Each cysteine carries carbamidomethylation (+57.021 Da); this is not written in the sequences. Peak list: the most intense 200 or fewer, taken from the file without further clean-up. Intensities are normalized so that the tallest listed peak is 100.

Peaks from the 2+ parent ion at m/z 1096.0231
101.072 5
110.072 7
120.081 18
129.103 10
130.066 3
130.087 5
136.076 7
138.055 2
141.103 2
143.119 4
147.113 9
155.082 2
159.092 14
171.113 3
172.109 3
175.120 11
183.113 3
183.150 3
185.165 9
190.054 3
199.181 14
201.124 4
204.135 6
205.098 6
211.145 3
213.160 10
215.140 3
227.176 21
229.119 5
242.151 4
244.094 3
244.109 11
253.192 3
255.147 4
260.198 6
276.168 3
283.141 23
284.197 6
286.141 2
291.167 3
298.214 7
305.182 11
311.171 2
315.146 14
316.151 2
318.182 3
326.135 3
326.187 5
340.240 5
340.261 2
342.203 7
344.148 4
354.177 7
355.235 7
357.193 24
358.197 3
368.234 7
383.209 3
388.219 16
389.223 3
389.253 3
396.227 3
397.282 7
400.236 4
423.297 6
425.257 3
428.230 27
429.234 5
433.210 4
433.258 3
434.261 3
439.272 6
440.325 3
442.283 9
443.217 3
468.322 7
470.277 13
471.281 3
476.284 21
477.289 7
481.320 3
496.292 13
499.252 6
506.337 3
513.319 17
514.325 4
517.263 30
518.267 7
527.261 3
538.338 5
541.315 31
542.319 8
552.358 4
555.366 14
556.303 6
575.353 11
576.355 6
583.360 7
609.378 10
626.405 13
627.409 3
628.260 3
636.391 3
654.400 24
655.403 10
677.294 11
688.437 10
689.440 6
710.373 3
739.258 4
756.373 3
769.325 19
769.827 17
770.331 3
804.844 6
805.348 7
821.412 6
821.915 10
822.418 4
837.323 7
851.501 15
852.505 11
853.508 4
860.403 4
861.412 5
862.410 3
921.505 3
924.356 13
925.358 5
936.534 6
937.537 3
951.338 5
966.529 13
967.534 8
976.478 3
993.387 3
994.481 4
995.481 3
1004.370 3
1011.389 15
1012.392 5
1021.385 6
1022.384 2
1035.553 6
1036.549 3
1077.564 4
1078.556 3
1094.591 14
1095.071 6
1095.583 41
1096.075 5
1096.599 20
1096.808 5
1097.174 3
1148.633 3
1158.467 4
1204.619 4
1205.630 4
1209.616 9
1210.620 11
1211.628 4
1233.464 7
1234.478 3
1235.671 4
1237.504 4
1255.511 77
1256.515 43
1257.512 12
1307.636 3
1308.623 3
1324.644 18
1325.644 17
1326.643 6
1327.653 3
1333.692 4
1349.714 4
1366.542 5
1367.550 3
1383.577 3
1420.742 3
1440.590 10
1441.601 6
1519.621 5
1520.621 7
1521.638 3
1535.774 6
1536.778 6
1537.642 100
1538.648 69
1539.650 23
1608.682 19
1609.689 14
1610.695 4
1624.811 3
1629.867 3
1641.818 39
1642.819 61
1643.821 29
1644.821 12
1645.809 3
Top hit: LLLGWAPGQPFSSCCPDTGK (confident, 99%)
Mods: only the fixed ones
Formula: C97H147N25O29S2
Calculated monoisotopic mass: 2190.0238 Da
Protein: 2-(3-amino-3-carboxypropyl)histidine synthase subunit 2 (DPH2, Q9BQC3)
Protein positions: 237-256
Taxon: Homo sapiens
Ions assigned:
y1: 147.11
y2: 204.14
y3: 305.18
y5: 517.26
y6: 677.29
y7: 837.32
y8: 924.36
y9: 1011.39
y10: 1158.47
y11: 1255.51
y11^2: 628.26
y12: 1383.58
y13: 1440.59
y14: 1537.64
y14^2: 769.33
y15: 1608.68
y15^2: 804.84
b2: 227.18
b3: 340.26
b4: 397.28
b5: 583.36
b6: 654.40
b9: 936.53
y1-H2O: 129.10
y1-NH3: 130.09
y5-H2O: 499.25
y9-H2O: 993.39
y11-H2O: 1237.50
y12-NH3: 1366.54
y14-H2O: 1519.62
y14-NH3: 1520.62
b6-H2O: 636.39
a2: 199.18
a5: 555.37
a6: 626.41
int LG-CO: 143.12
int PG: 155.08
int LG: 171.11
int GW: 244.11
int PGQ: 283.14
int LLG: 284.20
int GWA: 315.15
int APGQ: 354.18
int LGW: 357.19
int LGWA: 428.23
int LLGW: 470.28
int PGQPF: 527.26
int PFSSCC: 739.26
Q immonium: 101.07
F immonium: 120.08
W immonium: 159.09
int GWA M+1: 316.15
int LGW M+1: 358.20
int LGWA M+1: 429.23
int LLGW M+1: 471.28
y5 M+1: 518.27
a6 M+1: 627.41
b6 M+1: 655.40
y14^2 M+1: 769.83
y14^2 M+2: 770.33
y15^2 M+1: 805.35
y8 M+1: 925.36
b9 M+1: 937.54
y9 M+1: 1012.39
y11 M+1: 1256.52
y11 M+2: 1257.51
y12-NH3 M+1: 1367.55
y13 M+1: 1441.60
y14 M+1: 1538.65
y14 M+2: 1539.65
y15 M+1: 1609.69
y15 M+2: 1610.70

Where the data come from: Organism of origin: Homo sapiens. Enzymatic digestion was performed using trypsin. The fragments were produced by HCD.